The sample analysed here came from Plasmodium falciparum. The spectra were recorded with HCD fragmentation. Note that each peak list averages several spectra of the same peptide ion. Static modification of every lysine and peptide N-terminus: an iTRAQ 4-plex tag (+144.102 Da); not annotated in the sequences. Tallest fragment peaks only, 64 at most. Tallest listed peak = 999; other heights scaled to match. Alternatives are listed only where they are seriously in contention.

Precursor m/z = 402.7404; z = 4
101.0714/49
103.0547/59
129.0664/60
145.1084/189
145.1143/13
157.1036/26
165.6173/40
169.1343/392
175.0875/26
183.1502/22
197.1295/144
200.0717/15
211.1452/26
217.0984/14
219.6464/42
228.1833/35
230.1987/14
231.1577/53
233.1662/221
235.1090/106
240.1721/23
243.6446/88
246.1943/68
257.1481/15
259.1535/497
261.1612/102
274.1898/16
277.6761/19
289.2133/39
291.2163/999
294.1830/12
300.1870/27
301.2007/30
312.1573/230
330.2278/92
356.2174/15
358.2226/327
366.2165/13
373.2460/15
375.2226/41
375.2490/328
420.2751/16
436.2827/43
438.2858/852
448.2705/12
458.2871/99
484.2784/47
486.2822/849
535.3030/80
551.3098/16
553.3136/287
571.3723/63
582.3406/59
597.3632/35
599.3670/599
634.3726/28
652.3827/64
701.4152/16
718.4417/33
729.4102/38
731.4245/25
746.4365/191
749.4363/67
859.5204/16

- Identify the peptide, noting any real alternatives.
  NVQIFLPVDFK (0.99)

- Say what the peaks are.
  101.0714: immonium Q | 145.1084: whole tag | 169.1343: internal PV-CO | 183.1502: internal LP-CO | 197.1295: internal PV | 211.1452: internal LP | 219.6464: y2^2 | 231.1577: a1 | 233.1662: internal IF-CO | 259.1535: b1 | 261.1612: internal IF | 274.1898: y1-NH3 | 291.2163: y1 | 312.1573: internal PVD | 330.2278: a2 | 358.2226: b2 | 366.2165: y5-H2O^2 | 375.2226: y5^2 | 420.2751: y2-H2O | 438.2858: y2 | 458.2871: a3 | 486.2822: b3 | 535.3030: y3-H2O | 553.3136: y3 | 571.3723: a4 | 582.3406: b4-NH3 | 599.3670: b4 | 634.3726: y4-H2O | 652.3827: y4 | 718.4417: a5 | 729.4102: b5-NH3 | 731.4245: y5-H2O | 746.4365: b5 | 749.4363: y5 | 859.5204: b6

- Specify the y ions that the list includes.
  y1, y2, y3, y4 and y5.

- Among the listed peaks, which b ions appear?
  b1, b2, b3, b4, b5 and b6.

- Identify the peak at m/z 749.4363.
  mz=749.4363; ion=y5; description=the last 5 residues (PVDFK), charge 1+

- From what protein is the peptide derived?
  Phosphoglycerate kinase (PGK, P27362), residues 276 to 286.